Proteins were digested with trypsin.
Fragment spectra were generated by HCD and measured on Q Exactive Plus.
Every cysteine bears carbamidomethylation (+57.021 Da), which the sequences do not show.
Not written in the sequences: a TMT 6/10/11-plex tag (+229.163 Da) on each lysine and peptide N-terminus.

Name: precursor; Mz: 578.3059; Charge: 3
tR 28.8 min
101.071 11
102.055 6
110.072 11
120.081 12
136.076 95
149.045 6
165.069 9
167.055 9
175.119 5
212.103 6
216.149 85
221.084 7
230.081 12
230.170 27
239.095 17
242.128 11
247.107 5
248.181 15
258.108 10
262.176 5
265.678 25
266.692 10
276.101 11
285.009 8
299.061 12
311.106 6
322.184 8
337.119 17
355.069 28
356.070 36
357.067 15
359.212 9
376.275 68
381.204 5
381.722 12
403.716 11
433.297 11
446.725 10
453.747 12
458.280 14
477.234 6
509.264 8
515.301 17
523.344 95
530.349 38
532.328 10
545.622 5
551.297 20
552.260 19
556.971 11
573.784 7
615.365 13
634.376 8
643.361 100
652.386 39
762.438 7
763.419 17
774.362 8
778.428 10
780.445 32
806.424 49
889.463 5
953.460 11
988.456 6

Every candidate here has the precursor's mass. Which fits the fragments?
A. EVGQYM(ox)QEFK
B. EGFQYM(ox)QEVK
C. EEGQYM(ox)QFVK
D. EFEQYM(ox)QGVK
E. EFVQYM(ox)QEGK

Choice A, EVGQYM(ox)QEFK. Match counts for b and y ions: 11 for A, 2 for B, 2 for C, 3 for D and 3 for E.

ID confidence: confident, 99%
Matched peaks: 101.071: Q immonium, 102.055: E immonium, 120.081: F immonium, 136.076: Y immonium, 230.170: tag ion, 258.108: int QE, 262.176: y2++, 276.101: int M(ox)Q, 311.106: int YM(ox), 359.212: b1, 376.275: y1, 381.722: y4-H2O++, 458.280: b2, 515.301: b3, 523.344: y2, 556.971: parent-CH4SO+++, 615.365: a4, 634.376: y3-H2O, 643.361: b4, 652.386: y3, 762.438: y4-H2O, 763.419: y4-NH3, 778.428: a5, 780.445: y4, 806.424: b5, 889.463: b6-CH4SO, 953.460: b6